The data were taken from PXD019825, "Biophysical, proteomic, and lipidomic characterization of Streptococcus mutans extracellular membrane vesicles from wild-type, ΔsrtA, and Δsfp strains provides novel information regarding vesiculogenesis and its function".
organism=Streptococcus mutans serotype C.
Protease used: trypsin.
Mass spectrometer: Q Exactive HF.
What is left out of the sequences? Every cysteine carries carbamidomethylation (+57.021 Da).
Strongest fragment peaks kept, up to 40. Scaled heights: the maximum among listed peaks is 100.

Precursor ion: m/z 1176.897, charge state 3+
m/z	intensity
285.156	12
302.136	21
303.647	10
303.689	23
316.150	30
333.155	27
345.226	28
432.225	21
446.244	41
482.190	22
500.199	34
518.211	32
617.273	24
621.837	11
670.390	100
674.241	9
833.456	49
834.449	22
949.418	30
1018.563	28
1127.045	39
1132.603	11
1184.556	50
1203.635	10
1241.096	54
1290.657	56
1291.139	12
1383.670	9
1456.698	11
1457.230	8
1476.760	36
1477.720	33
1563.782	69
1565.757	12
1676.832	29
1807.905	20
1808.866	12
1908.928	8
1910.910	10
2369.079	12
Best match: SEVSDVFNAVIDGTDATMLSGESANGKYPVEAVR
ID confidence: 99%
Other possibilities: none
Share of listed intensity explained: 77%
Source protein: Pyruvate kinase (pyk, A0AAX1K3G1)
Protein positions: 321-354
Taxon: Streptococcus mutans
Observed mass: 3527.669 Da
Annotated peaks: 285.156 int. NAV, 302.136 int. VSD, 316.150 b_3, 333.155 int. FNA, 345.226 y_3, 432.225 int. VFNA, 500.199 b_5-18, 518.211 b_5, 617.273 b_6, 670.390 y_6, 833.456 y_7, 949.418 b_9, 1018.563 y_9, 1127.045 y_22^2, 1132.603 y_10, 1184.556 y_23^2, 1203.635 y_11, 1241.096 y_24^2, 1290.657 y_12, 1456.698 y_28^2, 1476.760 y_14, 1563.782 y_15, 1676.832 y_16, 1807.905 y_17, 1908.928 y_18